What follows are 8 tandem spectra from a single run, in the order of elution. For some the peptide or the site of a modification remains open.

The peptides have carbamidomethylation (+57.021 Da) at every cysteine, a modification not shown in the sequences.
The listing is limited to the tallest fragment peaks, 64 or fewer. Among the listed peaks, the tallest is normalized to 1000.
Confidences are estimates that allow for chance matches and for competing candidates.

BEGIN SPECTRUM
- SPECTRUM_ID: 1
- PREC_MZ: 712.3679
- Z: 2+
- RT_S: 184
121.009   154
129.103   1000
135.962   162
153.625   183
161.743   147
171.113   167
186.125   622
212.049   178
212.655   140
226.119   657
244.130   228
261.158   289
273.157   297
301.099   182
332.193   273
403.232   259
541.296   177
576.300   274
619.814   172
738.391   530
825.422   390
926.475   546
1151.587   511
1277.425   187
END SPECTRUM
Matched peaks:
ion	m/z
y2+ +NK	261.158
y3+ +A	332.193
y4+ +A	403.232
y7+ +PTH	738.391
y8+ +S	825.422
y9+ +T	926.475
y11+ +PQ	1151.587
y11++	576.300
y12++ +S	619.814
b2+ +GK	186.125
b3+ +S	273.157
y1-H2O+	129.103
y2-NH3+	244.130
PQ internal	226.119
Sequence: GKSPQTSPTHAANK, probability 0.99
Calculated mass: 1422.7215 Da
Precursor error: -0.2 ppm
Explained intensity: 78%
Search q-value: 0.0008
Order not shown by the fragments: G1-K2, P4-Q5, P8-H10, N13-K14

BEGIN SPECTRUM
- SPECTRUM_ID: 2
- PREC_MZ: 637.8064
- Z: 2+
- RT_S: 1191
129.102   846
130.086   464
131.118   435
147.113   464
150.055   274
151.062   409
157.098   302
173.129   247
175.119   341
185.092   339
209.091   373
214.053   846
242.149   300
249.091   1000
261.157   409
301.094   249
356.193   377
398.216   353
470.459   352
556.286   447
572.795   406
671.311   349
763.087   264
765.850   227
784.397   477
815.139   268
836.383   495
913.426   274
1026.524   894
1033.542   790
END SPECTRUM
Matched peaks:
ion	m/z
y1+ +K	147.113
y2+ +N	261.157
y3+ +H	398.216
y5+ +GT	556.286
y6+ +D	671.311
y7+ +L	784.397
y8+ +E	913.426
y9+ +L	1026.524
b2+ +TM[Oxidation]	249.091
y1-H2O+	129.102
y1-NH3+	130.086
b2-CH4SO+	185.092
Sequence: TM[Oxidation]LELDGTHNK, probability 0.99
Calculated mass: 1273.5973 Da
Precursor error: +0.8 ppm
Explained intensity: 48%
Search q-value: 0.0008
Order not shown by the fragments: T1-M2, G7-T8

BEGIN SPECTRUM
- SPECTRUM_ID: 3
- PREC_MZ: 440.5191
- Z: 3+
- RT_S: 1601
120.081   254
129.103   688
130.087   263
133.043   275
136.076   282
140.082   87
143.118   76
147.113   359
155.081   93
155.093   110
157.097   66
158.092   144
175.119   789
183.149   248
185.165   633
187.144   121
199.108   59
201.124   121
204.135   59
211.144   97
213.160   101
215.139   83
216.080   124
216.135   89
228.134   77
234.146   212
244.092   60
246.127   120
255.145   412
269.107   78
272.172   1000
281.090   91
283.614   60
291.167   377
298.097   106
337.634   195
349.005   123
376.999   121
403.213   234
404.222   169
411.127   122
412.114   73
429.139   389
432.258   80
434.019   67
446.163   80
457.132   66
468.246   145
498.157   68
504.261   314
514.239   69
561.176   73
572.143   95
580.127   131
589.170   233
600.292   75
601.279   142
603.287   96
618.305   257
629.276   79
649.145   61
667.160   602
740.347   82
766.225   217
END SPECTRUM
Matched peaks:
ion	m/z
y1+ +R	175.119
y2+ +P	272.172
y3+ +M	403.213
y4+ +T	504.261
y5+ +N	618.305
b3+ +CMH	429.139
b4+ +C	589.170
y1-NH3+	158.092
y2-NH3+	255.145
y5-H2O+	600.292
y5-NH3+	601.279
b3-H2O+	411.127
a1+	133.043
a4+	561.176
Sequence: CMHCINTMPR, probability 0.99
Calculated mass: 1318.5403 Da
Precursor error: -3.6 ppm
Explained intensity: 36%
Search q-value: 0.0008
Order not shown by the fragments: C1-H3

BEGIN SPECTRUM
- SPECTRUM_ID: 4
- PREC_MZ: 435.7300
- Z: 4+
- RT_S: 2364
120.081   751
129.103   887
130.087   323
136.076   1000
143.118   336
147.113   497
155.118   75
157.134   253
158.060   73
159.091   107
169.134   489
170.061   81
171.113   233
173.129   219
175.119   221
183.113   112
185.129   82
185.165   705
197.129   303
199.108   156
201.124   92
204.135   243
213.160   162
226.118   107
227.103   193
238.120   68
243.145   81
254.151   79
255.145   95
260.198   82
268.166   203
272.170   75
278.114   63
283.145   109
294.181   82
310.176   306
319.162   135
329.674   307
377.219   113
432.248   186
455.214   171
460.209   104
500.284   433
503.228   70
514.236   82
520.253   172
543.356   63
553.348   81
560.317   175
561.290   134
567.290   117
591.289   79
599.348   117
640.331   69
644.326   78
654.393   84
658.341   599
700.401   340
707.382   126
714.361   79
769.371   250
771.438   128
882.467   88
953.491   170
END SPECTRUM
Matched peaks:
ion	m/z
y1+ +K	147.113
y2+ +Y	310.176
y6+	769.371
y7+ +I	882.467
y8+ +A	953.491
b2+ +NK	243.145
b4+ +YN	520.253
b5+ +A	591.289
y1-H2O+	129.103
y1-NH3+	130.087
b2-NH3+	226.118
b4-NH3+	503.228
APV internal	268.166
imm. Y	136.076
Sequence: NKYNAPVAISEKDYK, probability 0.99
Calculated mass: 1738.8890 Da
Precursor error: +1.1 ppm
Explained intensity: 31%
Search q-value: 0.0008
Order not shown by the fragments: N1-K2, Y3-N4, P6-V7, S10-D13

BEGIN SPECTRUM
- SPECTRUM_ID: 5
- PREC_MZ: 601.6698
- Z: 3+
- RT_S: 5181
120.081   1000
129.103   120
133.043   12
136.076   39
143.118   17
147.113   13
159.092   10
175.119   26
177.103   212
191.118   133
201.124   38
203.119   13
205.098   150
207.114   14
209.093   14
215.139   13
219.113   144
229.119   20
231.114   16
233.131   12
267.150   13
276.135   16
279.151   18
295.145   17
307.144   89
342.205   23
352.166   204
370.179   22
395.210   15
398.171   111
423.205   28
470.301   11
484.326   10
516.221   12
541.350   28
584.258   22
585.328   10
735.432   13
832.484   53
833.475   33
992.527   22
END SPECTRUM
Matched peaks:
ion	m/z
y1+ +R	175.119
y4+ +PVL	484.326
y5+ +G	541.350
y7+ +GH	735.432
y8+ +P	832.484
y9+ +C	992.527
b2+ +DL	229.119
b4+ +KI	470.301
b5+ +D	585.328
a2+	201.124
imm. C(cam)	133.043
Sequence: DLKIDIICPGHGPVLR, probability 0.90
Calculated mass: 1801.9873 Da
Precursor error: +0.2 ppm
Explained intensity: 9%
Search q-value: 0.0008
Order not shown by the fragments: D1-L2, K3-I4, G10-H11, P13-L15

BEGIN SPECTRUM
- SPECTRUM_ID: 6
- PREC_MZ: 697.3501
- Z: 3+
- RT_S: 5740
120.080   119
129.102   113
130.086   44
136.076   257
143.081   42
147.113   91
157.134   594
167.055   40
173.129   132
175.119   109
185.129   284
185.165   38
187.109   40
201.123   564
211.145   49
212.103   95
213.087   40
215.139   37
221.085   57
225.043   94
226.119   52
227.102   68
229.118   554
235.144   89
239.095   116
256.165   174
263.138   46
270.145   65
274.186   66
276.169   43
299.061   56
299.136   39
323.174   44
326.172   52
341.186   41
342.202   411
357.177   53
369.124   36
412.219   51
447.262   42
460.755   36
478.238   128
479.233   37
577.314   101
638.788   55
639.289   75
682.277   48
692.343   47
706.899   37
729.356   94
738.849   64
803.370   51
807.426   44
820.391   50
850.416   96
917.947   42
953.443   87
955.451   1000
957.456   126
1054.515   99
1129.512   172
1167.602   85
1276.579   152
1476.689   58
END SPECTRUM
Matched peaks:
ion	m/z
y1+ +R	175.119
y2+ +T	276.169
y4+ +MA	478.238
y5+ +V	577.314
y6+ +D	692.343
y7+ +Q	820.391
y8+ +H	957.456
y8++	479.233
y10+ +GD	1129.512
y11+ +F	1276.579
y11++	638.788
y13+ +SI	1476.689
y13++	738.849
y17++	917.947
y18++ +A	953.443
b2+ +AI	185.129
b3+ +A	256.165
y7-NH3+	803.370
a2+	157.134
imm. F	120.080
y11++ iso1	639.289
Sequence: AIAASSLSIFGDHQDVMATR, probability 0.99
Calculated mass: 2089.0262 Da
Precursor error: +1.1 ppm
Explained intensity: 33%
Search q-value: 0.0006
Order not shown by the fragments: A1-I2, A4-L7, S8-I9, G11-D12, M17-A18

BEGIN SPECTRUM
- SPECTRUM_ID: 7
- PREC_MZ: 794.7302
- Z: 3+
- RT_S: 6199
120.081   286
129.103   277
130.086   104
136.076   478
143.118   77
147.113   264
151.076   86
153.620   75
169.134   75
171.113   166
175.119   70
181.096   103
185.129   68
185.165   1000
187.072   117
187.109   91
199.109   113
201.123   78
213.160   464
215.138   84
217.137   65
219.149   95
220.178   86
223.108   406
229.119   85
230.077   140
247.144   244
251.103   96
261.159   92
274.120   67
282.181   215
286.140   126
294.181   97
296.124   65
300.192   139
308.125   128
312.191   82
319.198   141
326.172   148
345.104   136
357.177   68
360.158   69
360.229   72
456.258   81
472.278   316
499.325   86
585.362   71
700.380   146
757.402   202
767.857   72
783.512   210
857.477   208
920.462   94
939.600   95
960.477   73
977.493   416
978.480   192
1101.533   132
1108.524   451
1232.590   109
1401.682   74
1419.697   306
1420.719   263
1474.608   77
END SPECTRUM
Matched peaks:
ion	m/z
y1+ +K	147.113
y3+ +AT	319.198
y4+ +H	456.258
y6+ +PF	700.380
y7+ +G	757.402
y8+ +Y	920.462
y9+ +G	977.493
y10+ +M	1108.524
y13+ +PTI	1419.697
y19++	960.477
b2+ +IV	213.160
b3+ +S	300.192
y1-H2O+	129.103
y1-NH3+	130.086
y13-H2O+	1401.682
b3-H2O+	282.181
a2+	185.165
GL-CO internal	143.118
GL internal	171.113
PT-H2O internal	181.096
VS internal	187.109
PT internal	199.109
LD-CO internal	201.123
TI internal	215.138
SY-CO internal	223.108
LD internal	229.119
SY internal	251.103
GLD internal	286.140
PTI-H2O internal	294.181
SYG internal	308.125
PTI internal	312.191
LDP internal	326.172
AGLD internal	357.177
imm. F	120.081
imm. Y	136.076
Sequence: IVSYGSAGLDPTIMGYGPFHATK, probability 0.99
Calculated mass: 2381.1726 Da
Precursor error: -1.6 ppm
Explained intensity: 67%
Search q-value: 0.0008
Order not shown by the fragments: I1-V2, G5-D10, P11-I13, P18-F19, A21-T22

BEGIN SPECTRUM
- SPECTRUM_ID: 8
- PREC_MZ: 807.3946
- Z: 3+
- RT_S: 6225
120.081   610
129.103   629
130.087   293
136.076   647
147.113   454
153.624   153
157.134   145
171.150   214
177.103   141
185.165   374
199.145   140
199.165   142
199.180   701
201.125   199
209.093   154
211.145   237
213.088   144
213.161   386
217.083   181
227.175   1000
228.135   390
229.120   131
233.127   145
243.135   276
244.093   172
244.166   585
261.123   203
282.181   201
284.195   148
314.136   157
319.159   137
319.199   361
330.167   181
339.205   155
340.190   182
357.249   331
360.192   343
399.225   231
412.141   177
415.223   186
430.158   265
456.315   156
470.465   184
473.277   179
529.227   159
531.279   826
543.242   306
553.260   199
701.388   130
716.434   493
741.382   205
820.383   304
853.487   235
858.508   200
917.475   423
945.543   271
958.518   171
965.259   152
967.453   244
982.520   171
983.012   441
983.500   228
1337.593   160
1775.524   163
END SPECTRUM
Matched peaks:
ion	m/z
y1+ +K	147.113
y2+ +P	244.166
y3+ +L	357.249
y4+ +V	456.315
y6+ +PY	716.434
y8+ +AA	858.508
y9+ +S	945.543
y9++	473.277
b3+ +AGD	244.093
b5+ +AD	430.158
b6+ +I	543.242
b8+ +VV	741.382
y1-H2O+	129.103
y1-NH3+	130.087
PYV internal	360.192
ADIV internal	399.225
imm. Y	136.076
Sequence: AGDADIVVVGGMENM[Oxidation]SAAPYVLPK, probability 0.55 / AGDADIVVVGGM[Oxidation]ENMSAAPYVLPK, probability 0.35
The site of the modification is ambiguous.

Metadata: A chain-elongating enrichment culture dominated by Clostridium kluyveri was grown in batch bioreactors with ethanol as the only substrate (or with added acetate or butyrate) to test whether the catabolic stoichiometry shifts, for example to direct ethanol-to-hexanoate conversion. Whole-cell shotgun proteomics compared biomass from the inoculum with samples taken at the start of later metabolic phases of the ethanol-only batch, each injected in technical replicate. Sample conditions: organism: Clostridium kluyveri-dominated enrichment culture; material: cell pellet; medium: mineral medium. The protease here was trypsin. Acquisition details: instrument Q Exactive, fragmentation HCD.